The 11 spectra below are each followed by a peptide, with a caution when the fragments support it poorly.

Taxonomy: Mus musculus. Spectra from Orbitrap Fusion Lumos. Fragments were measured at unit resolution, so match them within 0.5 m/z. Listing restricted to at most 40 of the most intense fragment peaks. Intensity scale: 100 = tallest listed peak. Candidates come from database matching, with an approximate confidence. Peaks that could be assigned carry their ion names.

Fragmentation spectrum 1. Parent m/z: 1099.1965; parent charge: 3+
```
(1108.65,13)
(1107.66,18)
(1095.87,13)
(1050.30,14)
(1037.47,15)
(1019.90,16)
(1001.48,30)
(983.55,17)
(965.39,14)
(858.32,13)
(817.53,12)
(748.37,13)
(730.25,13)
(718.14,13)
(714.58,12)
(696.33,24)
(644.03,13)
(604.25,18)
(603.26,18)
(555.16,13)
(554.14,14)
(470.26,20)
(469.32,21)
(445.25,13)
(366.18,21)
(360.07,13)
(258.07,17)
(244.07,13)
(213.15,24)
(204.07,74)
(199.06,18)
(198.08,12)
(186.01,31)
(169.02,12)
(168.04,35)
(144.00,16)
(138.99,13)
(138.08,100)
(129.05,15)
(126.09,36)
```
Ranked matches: no peptide assigned

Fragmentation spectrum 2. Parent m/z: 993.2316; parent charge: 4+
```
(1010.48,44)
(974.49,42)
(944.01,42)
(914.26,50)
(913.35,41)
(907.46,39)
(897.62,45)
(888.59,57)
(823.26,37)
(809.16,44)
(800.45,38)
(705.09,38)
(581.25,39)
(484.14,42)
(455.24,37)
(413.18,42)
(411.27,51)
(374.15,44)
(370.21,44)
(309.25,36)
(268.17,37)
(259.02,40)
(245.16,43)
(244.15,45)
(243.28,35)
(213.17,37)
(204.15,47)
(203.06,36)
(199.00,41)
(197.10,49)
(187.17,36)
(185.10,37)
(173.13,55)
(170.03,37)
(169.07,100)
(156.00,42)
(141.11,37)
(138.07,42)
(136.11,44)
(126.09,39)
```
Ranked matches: no peptide assigned

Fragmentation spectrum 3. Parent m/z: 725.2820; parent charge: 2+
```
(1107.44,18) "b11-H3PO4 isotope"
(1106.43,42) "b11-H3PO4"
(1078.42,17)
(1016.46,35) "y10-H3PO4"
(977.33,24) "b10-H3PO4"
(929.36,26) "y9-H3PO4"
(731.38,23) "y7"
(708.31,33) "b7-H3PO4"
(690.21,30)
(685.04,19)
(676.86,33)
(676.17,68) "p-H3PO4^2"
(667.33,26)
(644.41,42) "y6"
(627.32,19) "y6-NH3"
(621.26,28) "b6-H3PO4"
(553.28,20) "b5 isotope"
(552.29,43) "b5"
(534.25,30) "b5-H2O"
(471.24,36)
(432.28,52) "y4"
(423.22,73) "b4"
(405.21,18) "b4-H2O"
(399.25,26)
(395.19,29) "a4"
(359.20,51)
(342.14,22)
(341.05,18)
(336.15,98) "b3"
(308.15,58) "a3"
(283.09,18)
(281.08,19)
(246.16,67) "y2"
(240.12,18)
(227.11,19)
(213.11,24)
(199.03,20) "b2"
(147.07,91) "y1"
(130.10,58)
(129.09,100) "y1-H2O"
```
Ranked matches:
1. [-17.0265]-QSHSES[+79.9663]SPDGEVK (prob. 0.90)
2. [-17.0265]-QSHSESS[+79.9663]PDGEVK (prob. 0.05)

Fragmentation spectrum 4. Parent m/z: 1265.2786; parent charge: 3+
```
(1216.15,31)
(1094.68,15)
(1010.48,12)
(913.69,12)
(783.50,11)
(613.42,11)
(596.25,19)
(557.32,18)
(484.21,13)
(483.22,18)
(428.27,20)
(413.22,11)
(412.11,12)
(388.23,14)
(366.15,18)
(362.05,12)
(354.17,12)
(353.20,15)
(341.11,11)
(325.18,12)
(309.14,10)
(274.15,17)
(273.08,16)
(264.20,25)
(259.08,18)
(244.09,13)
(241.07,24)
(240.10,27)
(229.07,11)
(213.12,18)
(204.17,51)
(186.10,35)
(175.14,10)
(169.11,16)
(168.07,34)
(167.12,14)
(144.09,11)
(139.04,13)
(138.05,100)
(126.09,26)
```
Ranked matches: no confident match

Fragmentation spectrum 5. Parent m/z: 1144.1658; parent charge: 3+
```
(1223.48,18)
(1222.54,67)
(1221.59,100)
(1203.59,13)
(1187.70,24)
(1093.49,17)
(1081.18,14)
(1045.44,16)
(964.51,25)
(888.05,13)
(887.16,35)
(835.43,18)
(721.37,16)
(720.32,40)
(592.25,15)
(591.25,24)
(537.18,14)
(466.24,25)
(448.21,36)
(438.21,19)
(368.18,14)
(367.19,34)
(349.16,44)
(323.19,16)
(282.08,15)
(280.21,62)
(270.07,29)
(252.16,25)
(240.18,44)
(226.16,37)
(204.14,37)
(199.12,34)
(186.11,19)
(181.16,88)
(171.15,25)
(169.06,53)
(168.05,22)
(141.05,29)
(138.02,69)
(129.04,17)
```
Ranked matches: unidentified

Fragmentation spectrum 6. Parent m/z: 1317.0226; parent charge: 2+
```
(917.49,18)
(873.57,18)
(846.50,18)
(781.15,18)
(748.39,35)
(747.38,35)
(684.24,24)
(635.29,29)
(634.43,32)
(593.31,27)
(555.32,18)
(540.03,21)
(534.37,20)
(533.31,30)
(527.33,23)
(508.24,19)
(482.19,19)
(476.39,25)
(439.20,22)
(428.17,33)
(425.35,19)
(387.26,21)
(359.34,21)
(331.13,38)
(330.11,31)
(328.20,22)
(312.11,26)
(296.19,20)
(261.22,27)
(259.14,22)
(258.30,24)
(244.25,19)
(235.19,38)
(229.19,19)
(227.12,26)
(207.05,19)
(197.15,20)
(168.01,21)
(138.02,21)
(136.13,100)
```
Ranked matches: no reliable match

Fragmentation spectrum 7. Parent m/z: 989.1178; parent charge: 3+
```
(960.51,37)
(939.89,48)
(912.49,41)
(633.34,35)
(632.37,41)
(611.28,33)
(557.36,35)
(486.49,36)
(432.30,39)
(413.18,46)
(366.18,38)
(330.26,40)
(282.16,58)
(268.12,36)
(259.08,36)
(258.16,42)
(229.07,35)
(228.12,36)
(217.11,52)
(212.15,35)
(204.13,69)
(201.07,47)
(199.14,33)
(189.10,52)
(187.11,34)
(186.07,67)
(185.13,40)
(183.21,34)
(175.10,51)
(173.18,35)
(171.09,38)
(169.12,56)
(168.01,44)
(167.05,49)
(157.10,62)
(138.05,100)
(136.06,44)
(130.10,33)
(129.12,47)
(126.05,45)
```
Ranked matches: unidentified

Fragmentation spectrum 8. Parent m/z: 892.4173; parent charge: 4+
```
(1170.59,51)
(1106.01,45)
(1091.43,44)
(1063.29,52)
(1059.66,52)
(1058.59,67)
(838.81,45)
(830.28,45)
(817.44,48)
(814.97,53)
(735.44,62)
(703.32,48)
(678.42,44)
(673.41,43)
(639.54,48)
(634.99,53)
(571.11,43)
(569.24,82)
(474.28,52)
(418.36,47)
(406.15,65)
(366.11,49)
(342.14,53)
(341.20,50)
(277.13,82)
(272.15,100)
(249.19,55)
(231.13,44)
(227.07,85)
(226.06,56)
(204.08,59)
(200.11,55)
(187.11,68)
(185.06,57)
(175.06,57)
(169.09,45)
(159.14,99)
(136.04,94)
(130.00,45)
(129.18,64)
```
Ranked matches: not identified

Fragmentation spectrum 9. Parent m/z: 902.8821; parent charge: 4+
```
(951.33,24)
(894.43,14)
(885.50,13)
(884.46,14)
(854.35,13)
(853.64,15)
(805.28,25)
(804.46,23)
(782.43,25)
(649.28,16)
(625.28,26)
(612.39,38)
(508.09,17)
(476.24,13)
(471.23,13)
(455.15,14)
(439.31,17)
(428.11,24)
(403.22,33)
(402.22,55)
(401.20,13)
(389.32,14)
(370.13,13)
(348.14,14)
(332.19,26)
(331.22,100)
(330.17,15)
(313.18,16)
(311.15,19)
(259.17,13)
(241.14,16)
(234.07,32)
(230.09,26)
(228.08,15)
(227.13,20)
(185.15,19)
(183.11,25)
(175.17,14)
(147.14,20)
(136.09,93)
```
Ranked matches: unknown

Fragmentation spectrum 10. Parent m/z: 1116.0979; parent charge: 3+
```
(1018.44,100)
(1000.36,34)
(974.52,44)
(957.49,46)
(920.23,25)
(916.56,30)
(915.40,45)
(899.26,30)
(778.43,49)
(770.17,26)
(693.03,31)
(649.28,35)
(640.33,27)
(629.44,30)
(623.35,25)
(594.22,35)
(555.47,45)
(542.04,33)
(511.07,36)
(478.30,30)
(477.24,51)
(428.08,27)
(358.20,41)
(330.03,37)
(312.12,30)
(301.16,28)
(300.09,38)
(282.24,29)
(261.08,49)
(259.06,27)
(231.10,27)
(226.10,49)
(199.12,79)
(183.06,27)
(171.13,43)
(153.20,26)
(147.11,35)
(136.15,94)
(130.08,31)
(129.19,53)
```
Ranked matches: none found

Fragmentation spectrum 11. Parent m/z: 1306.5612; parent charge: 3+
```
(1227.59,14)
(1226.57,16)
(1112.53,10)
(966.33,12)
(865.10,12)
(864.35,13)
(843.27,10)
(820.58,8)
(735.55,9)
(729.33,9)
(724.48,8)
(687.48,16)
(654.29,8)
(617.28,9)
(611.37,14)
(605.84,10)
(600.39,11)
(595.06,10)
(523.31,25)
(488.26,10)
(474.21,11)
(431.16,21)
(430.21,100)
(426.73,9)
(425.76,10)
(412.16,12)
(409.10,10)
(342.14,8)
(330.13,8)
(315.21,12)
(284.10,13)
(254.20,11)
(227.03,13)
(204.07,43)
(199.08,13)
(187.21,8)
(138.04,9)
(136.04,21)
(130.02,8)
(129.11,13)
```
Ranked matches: unidentified